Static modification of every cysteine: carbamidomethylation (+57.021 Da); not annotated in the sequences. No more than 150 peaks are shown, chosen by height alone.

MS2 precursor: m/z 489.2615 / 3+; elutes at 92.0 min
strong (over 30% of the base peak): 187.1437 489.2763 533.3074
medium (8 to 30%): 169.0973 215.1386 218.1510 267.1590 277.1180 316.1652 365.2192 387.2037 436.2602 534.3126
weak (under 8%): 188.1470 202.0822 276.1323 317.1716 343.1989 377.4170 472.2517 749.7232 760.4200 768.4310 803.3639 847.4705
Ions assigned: 218.1510 y2, 365.2192 y3, 436.2602 y4, 533.3074 y5, 267.1590 y5++, 847.4705 y8, 215.1386 b2, 343.1989 b4, 472.2517 b5-H2O, 803.3639 b8-NH3, 187.1437 a2, 169.0973 internal PA, 202.0822 internal SN, 277.1180 internal FE, 316.1652 internal PAF, 387.2037 internal PAFA, 188.1470 a2 isotope, 317.1716 internal PAF isotope, 534.3126 y5 isotope
Peptide candidates: {"TIGAFESNIPAFAK": 0.99}
Elemental formula: C68H104N16O20 | Calculated mass: 1464.7613 Da | Matched intensity: 81% | Cleavages seen: 7 of 13 | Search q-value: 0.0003 | Protein match: Vitellogenin (RvY_01073-1, A0A1D1UL42) | Precursor neutral mass: 1464.763 Da | Residues whose order the peaks leave open: T1-I2, G3-A4, F5-E6, S7-I9, A13-K14

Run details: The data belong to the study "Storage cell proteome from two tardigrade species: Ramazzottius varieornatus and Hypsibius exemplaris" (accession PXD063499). Species listed for the study: Ramazzottius varieornatus and Hypsibius exemplaris. Sample conditions: material: storage cells; treatment: starved 48 h. Protease for the digest: trypsin. Fragment spectra were generated by HCD and measured on Orbitrap Exploris 480.